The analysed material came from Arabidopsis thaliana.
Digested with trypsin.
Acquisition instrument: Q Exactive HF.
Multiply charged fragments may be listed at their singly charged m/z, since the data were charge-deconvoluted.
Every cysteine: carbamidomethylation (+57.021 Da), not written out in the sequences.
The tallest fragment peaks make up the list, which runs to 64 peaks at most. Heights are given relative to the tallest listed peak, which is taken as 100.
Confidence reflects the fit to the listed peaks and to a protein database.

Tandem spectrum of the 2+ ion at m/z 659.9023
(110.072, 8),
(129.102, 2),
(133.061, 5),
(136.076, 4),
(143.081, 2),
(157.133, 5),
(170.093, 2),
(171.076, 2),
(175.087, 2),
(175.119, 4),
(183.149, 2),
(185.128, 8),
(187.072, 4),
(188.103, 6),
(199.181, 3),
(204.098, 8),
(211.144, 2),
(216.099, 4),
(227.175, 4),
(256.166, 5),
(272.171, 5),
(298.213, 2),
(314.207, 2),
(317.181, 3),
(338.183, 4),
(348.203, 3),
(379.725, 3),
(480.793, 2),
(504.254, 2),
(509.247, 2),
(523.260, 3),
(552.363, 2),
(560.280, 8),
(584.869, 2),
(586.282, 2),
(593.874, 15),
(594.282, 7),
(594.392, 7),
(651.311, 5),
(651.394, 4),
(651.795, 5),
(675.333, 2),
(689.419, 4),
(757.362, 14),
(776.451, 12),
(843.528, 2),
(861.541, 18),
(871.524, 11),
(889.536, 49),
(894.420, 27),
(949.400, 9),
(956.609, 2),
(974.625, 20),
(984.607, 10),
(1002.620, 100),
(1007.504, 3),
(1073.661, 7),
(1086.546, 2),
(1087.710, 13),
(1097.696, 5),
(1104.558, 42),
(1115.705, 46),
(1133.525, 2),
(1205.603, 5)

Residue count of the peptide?
12 residues.

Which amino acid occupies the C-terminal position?
Asparagine, symbol N.

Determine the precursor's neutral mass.
Result 1317.790 Da; calc: (m/z − 1.00728) × 2.

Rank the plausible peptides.
GKRPIHSILIAN
How sure: confident, 99%
Could also be: none

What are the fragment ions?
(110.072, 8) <imm H>,
(129.102, 2) <?>,
(133.061, 5) <y1>,
(136.076, 4) <?>,
(143.081, 2) <?>,
(157.133, 5) <int(IA-CO)>,
(170.093, 2) <?>,
(171.076, 2) <?>,
(175.087, 2) <?>,
(175.119, 4) <?>,
(183.149, 2) <int(PI-CO)>,
(185.128, 8) <int(IA)>,
(187.072, 4) <y2-NH3>,
(188.103, 6) <?>,
(199.181, 3) <int(IL-CO)>,
(204.098, 8) <y2>,
(211.144, 2) <int(PI)>,
(216.099, 4) <?>,
(227.175, 4) <int(IL)>,
(256.166, 5) <?>,
(272.171, 5) <?>,
(298.213, 2) <int(LIA)>,
(314.207, 2) <int(SIL)>,
(317.181, 3) <y3>,
(338.183, 4) <int(IHS)>,
(348.203, 3) <int(PIH)>,
(379.725, 3) <b7-H2O(2+)>,
(480.793, 2) <?>,
(504.254, 2) <?>,
(509.247, 2) <?>,
(523.260, 3) <?>,
(552.363, 2) <b5>,
(560.280, 8) <?>,
(584.869, 2) <b11-H2O(2+)>,
(586.282, 2) <?>,
(593.874, 15) <b11(2+)>,
(594.282, 7) <?>,
(594.392, 7) <?>,
(651.311, 5) <?>,
(651.394, 4) <precursor-NH3(2+)>,
(651.795, 5) <?>,
(675.333, 2) <?>,
(689.419, 4) <b6>,
(757.362, 14) <?>,
(776.451, 12) <b7>,
(843.528, 2) <?>,
(861.541, 18) <a8>,
(871.524, 11) <b8-H2O>,
(889.536, 49) <b8>,
(894.420, 27) <?>,
(949.400, 9) <?>,
(956.609, 2) <?>,
(974.625, 20) <a9>,
(984.607, 10) <b9-H2O>,
(1002.620, 100) <b9>,
(1007.504, 3) <?>,
(1073.661, 7) <?>,
(1086.546, 2) <?>,
(1087.710, 13) <a10>,
(1097.696, 5) <b10-H2O>,
(1104.558, 42) <?>,
(1115.705, 46) <b10>,
(1133.525, 2) <?>,
(1205.603, 5) <?>

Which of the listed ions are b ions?
b5, b6, b7, b8, b9, b10 and b11.

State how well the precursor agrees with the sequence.
The calculated m/z is 659.9013, so the error is +1.5 ppm.

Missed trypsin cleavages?
Uncut after K2; total 1.

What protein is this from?
Acetyl-CoA carboxylase 1 (ACC1, Q38970), residues 33 to 44; it is shared, with other genes numbering 3.